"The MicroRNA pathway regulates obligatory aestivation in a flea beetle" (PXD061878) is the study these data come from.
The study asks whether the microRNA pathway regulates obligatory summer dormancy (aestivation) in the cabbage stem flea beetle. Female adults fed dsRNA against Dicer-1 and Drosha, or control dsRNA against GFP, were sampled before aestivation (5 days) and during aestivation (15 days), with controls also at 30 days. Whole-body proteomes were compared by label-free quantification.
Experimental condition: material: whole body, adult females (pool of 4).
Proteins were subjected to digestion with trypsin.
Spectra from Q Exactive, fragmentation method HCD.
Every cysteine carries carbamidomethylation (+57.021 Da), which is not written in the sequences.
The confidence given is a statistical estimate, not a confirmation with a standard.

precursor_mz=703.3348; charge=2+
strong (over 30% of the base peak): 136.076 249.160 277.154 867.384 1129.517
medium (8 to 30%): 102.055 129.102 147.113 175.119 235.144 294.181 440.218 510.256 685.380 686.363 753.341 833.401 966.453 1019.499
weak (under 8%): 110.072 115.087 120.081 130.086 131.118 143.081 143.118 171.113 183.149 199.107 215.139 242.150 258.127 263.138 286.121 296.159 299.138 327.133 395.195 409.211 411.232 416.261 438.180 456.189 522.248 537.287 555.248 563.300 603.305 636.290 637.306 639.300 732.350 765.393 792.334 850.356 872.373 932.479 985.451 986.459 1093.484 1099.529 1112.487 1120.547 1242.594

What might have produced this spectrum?
YLYVNNETDFK (confidence 99%)

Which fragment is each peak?
imm E = 102.06, imm F = 120.08, y1-H2O = 129.10, y1-NH3 = 130.09, imm Y = 136.08, y1 = 147.11, internal YV-CO = 235.14, a2 = 249.16, internal YV = 263.14, b2 = 277.15, y2 = 294.18, y3 = 409.21, b3 = 440.22, y4 = 510.26, y5 = 639.30, y6 = 753.34, y7-NH3 = 850.36, y7 = 867.38, y8 = 966.45, b9 = 1112.49, y9 = 1129.52, y10 = 1242.59

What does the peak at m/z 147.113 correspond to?
That's y1 at m/z 147.113, in other words the last residue (K), charge 1+.

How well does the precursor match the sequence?
A theoretical m/z of 703.3353 puts the error at -0.8 ppm.

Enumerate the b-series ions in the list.
b2, b3 and b9.